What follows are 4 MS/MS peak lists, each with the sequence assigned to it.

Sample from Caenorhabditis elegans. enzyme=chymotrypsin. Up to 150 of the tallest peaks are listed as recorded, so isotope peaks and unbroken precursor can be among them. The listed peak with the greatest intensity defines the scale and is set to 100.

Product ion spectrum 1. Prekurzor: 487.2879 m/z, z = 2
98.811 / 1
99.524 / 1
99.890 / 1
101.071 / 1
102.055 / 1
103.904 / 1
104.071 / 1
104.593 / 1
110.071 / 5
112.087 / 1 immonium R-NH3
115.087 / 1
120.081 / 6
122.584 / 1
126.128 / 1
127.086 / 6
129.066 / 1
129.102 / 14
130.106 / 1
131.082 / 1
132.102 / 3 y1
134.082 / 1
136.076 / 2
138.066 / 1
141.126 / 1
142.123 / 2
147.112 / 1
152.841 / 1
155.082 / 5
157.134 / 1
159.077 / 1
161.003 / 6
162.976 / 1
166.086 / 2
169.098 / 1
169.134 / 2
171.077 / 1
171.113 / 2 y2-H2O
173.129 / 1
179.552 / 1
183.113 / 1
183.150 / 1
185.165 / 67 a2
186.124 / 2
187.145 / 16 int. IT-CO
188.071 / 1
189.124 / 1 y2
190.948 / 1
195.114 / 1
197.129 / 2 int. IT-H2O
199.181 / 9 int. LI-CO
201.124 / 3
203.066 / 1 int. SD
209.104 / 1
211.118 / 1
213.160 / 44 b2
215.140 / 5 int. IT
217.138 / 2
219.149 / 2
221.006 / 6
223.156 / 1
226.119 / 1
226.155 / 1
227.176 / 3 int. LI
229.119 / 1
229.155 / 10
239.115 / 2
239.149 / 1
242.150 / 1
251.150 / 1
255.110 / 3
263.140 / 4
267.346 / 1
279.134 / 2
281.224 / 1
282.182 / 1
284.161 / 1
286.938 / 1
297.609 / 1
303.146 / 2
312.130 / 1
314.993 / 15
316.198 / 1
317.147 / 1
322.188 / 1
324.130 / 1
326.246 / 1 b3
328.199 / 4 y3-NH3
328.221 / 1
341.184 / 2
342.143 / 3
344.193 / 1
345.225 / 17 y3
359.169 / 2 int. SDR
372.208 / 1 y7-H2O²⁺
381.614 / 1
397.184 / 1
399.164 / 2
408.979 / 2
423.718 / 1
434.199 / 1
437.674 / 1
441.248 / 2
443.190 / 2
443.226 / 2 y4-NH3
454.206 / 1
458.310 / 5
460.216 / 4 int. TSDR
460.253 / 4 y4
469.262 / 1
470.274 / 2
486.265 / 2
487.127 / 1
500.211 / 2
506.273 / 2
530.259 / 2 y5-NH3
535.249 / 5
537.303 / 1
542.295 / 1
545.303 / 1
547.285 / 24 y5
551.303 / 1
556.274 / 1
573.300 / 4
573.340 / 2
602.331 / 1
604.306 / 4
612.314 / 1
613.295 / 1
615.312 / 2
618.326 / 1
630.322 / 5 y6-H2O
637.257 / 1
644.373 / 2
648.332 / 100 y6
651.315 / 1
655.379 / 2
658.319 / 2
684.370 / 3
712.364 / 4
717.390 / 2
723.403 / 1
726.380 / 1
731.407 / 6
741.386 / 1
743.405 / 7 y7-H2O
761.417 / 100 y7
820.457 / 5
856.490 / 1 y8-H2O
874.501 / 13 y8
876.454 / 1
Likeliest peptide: VLITSDRGL [confident, 99%]
Modified residues: none
Theoretical neutral mass: 972.5604 Da
Bonds covered: 8 of 8

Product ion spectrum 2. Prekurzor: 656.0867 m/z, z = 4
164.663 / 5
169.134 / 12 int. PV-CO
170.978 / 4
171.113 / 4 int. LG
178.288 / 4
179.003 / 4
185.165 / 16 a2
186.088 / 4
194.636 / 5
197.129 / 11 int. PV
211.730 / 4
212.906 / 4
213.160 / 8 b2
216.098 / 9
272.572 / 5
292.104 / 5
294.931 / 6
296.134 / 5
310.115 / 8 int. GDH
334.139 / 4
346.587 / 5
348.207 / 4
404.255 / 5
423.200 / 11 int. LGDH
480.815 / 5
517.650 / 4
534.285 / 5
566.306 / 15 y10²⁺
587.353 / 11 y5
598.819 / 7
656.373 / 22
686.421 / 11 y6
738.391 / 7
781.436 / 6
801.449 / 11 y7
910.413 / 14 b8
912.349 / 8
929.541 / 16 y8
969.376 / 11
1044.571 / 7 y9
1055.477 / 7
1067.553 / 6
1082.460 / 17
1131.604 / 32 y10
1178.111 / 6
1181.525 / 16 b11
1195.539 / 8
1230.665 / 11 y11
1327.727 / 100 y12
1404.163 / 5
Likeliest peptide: VLGDHLC(cam)DVDGIPVSDKDVARDLL [probable, 90%]
Modified residues: carbamidomethylation on C7
Theoretical neutral mass: 2620.3167 Da
Bonds covered: 11 of 23

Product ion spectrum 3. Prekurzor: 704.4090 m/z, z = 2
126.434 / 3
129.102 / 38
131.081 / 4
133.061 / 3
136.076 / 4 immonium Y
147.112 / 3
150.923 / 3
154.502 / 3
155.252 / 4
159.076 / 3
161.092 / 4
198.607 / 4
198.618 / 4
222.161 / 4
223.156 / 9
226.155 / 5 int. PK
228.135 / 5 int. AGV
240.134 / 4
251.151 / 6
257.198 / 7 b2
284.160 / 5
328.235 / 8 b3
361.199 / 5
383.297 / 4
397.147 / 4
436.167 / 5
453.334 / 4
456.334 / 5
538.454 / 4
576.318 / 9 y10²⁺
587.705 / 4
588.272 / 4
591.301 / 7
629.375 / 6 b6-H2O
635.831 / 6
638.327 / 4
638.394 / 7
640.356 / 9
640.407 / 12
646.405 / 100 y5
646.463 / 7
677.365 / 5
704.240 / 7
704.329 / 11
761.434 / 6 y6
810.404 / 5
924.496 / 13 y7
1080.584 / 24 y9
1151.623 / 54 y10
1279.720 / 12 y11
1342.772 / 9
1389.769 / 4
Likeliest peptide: KKAGVYDPKRVF [confident, 99%]
Modified residues: none
Theoretical neutral mass: 1406.8034 Da
Bonds covered: 6 of 11

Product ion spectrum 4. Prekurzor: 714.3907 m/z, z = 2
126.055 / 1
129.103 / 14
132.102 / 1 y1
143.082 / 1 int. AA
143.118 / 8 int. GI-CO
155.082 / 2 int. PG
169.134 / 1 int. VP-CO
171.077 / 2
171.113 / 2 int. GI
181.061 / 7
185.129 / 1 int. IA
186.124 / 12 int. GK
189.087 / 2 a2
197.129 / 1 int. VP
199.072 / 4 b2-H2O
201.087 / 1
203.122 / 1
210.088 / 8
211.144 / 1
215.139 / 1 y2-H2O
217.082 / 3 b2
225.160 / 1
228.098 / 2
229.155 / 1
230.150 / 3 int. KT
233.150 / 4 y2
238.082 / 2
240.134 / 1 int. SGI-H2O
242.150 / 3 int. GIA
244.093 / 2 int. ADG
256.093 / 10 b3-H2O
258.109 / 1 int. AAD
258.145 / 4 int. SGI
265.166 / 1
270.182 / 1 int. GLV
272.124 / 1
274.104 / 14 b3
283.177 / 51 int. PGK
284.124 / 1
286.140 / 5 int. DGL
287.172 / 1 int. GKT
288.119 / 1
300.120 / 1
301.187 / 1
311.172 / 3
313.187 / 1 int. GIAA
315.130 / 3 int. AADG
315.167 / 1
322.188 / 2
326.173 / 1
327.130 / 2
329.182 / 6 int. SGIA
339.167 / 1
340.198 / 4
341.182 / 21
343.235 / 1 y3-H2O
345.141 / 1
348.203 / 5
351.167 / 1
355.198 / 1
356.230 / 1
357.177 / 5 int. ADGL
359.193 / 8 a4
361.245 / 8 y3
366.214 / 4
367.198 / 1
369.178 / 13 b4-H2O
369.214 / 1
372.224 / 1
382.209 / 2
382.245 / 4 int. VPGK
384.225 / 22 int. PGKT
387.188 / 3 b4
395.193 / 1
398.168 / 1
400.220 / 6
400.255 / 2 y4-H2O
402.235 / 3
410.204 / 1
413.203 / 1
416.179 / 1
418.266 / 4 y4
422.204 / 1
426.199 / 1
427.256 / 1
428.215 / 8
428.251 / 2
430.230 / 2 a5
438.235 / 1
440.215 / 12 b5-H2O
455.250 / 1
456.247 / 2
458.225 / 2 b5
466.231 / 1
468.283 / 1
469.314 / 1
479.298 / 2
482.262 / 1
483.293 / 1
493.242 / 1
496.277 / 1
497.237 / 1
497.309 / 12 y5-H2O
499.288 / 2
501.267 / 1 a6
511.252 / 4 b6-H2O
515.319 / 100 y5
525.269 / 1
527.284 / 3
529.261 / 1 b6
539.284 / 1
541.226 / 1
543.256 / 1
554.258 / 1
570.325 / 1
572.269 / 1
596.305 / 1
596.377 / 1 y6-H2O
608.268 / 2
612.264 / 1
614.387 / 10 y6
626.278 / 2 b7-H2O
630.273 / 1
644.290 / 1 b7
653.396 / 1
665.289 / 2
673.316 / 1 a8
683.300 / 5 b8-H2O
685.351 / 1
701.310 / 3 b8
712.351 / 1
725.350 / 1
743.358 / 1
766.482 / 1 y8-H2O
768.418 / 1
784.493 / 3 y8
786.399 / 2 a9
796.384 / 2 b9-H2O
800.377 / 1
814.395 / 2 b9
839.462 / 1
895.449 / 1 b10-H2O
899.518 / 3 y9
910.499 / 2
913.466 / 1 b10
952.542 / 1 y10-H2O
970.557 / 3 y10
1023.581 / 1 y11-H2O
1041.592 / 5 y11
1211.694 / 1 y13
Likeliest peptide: ESGIAADGLVPGKTL [confident, 99%]
Modified residues: none
Theoretical neutral mass: 1426.7668 Da
Bonds covered: 13 of 14